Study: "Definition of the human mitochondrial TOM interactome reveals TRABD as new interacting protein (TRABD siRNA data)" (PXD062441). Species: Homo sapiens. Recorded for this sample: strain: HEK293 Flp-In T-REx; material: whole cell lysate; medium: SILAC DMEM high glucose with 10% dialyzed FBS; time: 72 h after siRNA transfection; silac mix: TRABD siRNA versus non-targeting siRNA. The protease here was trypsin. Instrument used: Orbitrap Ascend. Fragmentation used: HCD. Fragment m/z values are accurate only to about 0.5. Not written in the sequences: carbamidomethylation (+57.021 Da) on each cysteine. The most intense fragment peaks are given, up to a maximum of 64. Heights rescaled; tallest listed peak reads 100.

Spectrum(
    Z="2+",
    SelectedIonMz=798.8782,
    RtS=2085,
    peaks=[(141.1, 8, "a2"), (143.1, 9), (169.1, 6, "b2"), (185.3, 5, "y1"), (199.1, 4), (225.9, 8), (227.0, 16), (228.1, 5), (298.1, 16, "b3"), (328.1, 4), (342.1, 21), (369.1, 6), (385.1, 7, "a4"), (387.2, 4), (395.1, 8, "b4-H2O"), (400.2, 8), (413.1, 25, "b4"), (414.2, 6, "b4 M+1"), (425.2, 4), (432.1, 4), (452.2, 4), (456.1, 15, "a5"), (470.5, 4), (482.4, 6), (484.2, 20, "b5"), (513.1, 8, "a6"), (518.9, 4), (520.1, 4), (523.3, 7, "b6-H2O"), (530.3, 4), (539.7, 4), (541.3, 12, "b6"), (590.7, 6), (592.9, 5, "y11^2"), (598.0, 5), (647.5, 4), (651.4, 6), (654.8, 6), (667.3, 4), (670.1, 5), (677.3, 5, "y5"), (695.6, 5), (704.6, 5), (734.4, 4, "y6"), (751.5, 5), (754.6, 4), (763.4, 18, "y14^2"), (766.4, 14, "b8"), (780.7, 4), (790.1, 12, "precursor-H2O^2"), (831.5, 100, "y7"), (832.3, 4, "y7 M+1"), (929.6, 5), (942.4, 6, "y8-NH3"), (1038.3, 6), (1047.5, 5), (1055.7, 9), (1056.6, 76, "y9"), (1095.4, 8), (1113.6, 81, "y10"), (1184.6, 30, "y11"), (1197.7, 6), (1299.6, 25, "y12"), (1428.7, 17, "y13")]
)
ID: APEDAGPQPGSYEIR(+10) 0.99
Molecular formula: C62[13C]6H103N15[15N]4O25
Calculated mass: 1595.7455 Da
Error: -2.3 ppm
Explained intensity: 71%
From protein: Heme-binding protein 2 (HEBP2, Q9Y5Z4)
Observed mass: 1595.742 Da